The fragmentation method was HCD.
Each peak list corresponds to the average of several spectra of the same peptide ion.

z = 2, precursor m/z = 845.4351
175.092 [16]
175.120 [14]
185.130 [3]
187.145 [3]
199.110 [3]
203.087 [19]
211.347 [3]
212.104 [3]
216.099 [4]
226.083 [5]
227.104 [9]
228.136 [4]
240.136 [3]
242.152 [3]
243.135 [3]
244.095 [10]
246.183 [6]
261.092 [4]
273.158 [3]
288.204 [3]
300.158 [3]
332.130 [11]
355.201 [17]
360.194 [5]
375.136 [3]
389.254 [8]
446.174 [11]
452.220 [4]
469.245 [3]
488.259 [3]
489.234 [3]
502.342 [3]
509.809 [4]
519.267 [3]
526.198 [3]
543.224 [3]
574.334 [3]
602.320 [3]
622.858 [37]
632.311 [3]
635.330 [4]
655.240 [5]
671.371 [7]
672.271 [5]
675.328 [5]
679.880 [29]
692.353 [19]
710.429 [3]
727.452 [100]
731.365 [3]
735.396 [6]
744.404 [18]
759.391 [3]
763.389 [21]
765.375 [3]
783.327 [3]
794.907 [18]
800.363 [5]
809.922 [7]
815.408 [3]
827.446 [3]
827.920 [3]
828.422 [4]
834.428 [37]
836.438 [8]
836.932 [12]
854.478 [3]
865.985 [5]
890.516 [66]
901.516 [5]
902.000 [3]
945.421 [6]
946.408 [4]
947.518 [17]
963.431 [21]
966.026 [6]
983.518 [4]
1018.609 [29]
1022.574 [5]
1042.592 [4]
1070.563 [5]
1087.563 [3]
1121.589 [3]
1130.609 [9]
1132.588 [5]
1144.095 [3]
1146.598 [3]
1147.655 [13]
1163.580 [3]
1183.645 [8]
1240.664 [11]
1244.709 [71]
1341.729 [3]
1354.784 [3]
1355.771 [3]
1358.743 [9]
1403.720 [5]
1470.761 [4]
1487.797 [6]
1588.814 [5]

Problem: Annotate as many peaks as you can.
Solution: 175.120 [y1] | 288.204 [y2] | 389.254 [y3] | 502.342 [y4] | 727.452 [y6] | 890.516 [y7] | 1018.609 [y8] | 509.809 [y8^2] | 1147.655 [y9] | 574.334 [y9^2] | 1244.709 [y10] | 622.858 [y10^2] | 1358.743 [y11] | 679.880 [y11^2] | 1487.797 [y12] | 744.404 [y12^2] | 809.922 [y13^2] | 203.087 [b2] | 332.130 [b3] | 446.174 [b4] | 543.224 [b5] | 672.271 [b6] | 800.363 [b7] | 963.431 [b8] | 710.429 [y6-17] | 1341.729 [y11-17] | 671.371 [y11-17^2] | 1470.761 [y12-17] | 735.396 [y12-18^2] | 526.198 [b5-17] | 655.240 [b6-17] | 945.421 [b8-18] | 946.408 [b8-17] | 175.092 [a2] | 836.438 [precursor-18^2] | 836.932 [precursor-17^2] | 199.110 [PE-28 internal] | 212.104 [NP internal] | 216.099 [EN-28 internal] | 226.083 [EN-18 internal] | 227.104 [PE internal] | 242.152 [QL internal] | 244.095 [EN internal] | 261.092 [ME internal] | 355.201 [PEK internal] | 375.136 [MEN internal] | 469.245 [NPEK internal]

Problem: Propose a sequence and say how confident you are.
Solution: AMENPEKYPQLTIR (99%)

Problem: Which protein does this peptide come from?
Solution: Formate acetyltransferase 1 (pflB, P09373), residues 719 to 732.